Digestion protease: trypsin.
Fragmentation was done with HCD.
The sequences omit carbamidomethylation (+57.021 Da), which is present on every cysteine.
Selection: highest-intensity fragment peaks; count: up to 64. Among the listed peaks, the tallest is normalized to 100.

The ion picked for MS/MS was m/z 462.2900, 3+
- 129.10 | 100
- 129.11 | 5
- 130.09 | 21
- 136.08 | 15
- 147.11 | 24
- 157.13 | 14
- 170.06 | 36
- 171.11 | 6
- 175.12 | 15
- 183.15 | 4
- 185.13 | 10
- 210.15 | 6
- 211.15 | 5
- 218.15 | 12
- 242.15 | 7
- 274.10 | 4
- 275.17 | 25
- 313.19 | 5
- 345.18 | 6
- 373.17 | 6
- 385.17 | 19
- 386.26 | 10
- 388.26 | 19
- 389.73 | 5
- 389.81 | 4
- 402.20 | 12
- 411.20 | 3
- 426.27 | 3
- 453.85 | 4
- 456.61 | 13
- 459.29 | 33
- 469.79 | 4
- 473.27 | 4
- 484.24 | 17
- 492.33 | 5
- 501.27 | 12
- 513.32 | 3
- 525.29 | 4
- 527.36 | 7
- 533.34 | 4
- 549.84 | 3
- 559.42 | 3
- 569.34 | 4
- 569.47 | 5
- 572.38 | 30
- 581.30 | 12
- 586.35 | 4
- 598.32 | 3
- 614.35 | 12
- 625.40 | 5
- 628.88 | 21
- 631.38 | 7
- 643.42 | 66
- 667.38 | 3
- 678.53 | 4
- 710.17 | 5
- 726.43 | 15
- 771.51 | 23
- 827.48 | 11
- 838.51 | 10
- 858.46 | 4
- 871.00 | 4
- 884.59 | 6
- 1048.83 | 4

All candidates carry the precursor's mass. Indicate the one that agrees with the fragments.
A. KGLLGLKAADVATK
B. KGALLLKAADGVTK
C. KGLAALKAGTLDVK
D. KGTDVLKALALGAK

D (KGTDVLKALALGAK). Matched fragment ions of the b and y series: 2 for A, 2 for B, 2 for C and 16 for D.

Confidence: 99%
Matched peaks: 147.11 (y1+) | 218.15 (y2+) | 275.17 (y3+) | 388.26 (y4+) | 459.29 (y5+) | 572.38 (y6+) | 643.42 (y7+) | 771.51 (y8+) | 386.26 (y8++) | 884.59 (y9+) | 492.33 (y10++) | 549.84 (y11++) | 628.88 (y13++) | 402.20 (b4+) | 501.27 (b5+) | 614.35 (b6+) | 129.10 (y1-H2O+) | 130.09 (y1-NH3+) | 385.17 (b4-NH3+) | 484.24 (b5-NH3+) | 473.27 (a5+) | 586.35 (a6+) | 456.61 (p-NH3+++) | 157.13 (int. AL-CO) | 171.11 (int. LG) | 185.13 (int. AL) | 242.15 (int. ALG) | 274.10 (int. GTD) | 313.19 (int. ALGA) | 373.17 (int. GTDV)